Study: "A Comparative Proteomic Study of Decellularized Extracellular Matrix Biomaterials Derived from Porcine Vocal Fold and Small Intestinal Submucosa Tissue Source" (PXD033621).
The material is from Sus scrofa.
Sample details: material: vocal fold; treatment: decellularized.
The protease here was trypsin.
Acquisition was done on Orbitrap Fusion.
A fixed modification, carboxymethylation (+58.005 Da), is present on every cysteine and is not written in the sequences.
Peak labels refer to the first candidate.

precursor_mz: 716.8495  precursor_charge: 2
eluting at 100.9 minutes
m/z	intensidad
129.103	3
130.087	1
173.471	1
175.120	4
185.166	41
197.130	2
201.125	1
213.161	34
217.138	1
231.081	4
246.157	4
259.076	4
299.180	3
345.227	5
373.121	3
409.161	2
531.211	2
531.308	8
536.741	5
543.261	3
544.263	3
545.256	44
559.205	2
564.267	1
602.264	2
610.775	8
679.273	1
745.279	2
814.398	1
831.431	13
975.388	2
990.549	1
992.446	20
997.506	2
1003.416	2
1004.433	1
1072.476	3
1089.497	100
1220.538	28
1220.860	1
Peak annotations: 175.120 [y1]; 246.157 [y2]; 345.227 [y3]; 531.308 [y4]; 831.431 [y6]; 992.446 [y7]; 1089.497 [y8]; 545.256 [y8^2]; 1220.538 [y9]; 610.775 [y9^2]; 213.161 [b2]; 602.264 [b5]; 814.398 [y6-17]; 1072.476 [y8-17]; 536.741 [y8-17^2]; 185.166 [a2]; 231.081 [int(PC-28)]; 259.076 [int(PC)]; 373.121 [int(PCN)]; 745.279 [int(PCNWW)]
Best hit: VIMPCNWWVAR
Certainty: 0.99
Chemical formula: C66H97N17O15S2
Calculated monoisotopic mass: 1431.6791 Da
Bonds covered: 8 of 10
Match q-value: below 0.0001
Observed mass: 1431.684 Da
Order taken from the database: V1-I2, N6-W7